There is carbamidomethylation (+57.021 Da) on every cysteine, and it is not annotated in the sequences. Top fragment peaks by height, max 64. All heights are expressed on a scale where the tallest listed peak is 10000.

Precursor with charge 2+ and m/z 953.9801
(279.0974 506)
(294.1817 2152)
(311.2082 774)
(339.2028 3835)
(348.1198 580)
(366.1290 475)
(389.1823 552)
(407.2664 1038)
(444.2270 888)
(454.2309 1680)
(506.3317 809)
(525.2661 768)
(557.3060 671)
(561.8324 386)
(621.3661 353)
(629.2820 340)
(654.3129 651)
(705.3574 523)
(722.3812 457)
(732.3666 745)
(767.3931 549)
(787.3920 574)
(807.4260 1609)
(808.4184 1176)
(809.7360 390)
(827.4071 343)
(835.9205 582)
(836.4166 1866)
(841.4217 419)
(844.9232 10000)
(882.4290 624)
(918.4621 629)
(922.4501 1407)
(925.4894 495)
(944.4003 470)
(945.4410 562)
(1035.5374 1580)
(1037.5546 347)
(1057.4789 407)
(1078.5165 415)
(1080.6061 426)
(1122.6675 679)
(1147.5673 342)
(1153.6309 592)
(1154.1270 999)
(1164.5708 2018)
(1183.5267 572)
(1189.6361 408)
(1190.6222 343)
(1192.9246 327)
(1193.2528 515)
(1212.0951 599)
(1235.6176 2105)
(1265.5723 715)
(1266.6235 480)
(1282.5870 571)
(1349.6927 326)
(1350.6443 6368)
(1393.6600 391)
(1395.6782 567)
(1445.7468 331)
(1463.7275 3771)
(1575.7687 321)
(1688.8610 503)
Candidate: AFPQIN[+0.9840]AEIDGEDVIFK
Estimated confidence: secure
PTMs: deamidation on N6
Precursor neutral mass: 1905.946 Da
Labelled peaks:
y15 2+	844.9232
y12	1350.6443
internal PQI	339.2028
y13	1463.7275
y2	294.1817
y11	1235.6176
y10	1164.5708
y15-NH3 2+	836.4166
internal PQIN[+0.9840]	454.2309
y7	807.4260
y9	1035.5374
y8	922.4501
y3	407.2664
b4	444.2270
y4	506.3317
internal PQIN[+0.9840]A	525.2661
y13 2+	732.3666
b5	557.3060
internal PQIN[+0.9840]AE	654.3129
y16 2+	918.4621
y15-H2O 2+	835.9205
y14-H2O 2+	787.3920
y5	621.3661
y10-NH3	1147.5673

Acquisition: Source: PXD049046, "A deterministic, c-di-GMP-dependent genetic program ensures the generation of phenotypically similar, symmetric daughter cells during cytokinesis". Material from Myxococcus xanthus was analysed. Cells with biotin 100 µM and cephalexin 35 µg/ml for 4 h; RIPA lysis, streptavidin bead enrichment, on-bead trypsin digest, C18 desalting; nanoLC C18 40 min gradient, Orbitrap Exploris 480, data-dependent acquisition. Recorded for this sample: material: cells; treatment: biotin 100 µM and cephalexin 35 µg/ml; time: 4 h; medium: 1% CTT liquid medium; extract: streptavidin enrichment of biotinylated proteins, on-bead tryptic digest. Digestion protease: trypsin. MS2 spectra: HCD, acquired on Orbitrap Exploris 480.